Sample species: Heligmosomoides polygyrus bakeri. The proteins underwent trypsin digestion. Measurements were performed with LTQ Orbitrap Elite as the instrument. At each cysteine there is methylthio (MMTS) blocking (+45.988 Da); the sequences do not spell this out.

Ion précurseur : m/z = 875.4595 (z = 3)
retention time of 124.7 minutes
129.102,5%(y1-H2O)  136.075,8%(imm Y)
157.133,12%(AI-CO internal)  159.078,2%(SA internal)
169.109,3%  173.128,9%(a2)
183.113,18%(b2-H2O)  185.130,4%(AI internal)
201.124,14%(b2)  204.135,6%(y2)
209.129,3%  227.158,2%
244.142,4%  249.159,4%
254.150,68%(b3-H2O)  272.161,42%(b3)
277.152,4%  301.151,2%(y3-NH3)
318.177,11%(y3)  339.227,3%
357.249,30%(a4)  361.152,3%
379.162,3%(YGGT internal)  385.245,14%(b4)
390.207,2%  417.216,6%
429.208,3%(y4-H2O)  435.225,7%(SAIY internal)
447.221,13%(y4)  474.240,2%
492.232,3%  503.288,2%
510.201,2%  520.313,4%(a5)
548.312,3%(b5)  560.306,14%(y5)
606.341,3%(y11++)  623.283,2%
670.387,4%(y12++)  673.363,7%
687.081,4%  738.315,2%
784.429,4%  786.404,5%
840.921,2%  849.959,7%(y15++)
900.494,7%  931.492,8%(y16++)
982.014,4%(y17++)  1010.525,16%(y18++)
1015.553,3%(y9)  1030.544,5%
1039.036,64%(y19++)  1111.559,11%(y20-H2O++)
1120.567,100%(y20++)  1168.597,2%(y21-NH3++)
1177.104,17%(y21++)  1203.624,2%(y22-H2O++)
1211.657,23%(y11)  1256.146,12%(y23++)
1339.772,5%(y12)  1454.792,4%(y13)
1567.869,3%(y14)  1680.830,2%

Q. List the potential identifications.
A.
1. LSAIYGGTYMLDKPVDNLIIENGK: 0.99

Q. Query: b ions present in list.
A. b2, b3, b4 and b5.

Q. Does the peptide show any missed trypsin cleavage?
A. The peptide contains none.

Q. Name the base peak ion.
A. The m/z 1120.567 peak is y20++, meaning the last 20 residues (YGGTYMLDKPVDNLIIENGK), charge 2+.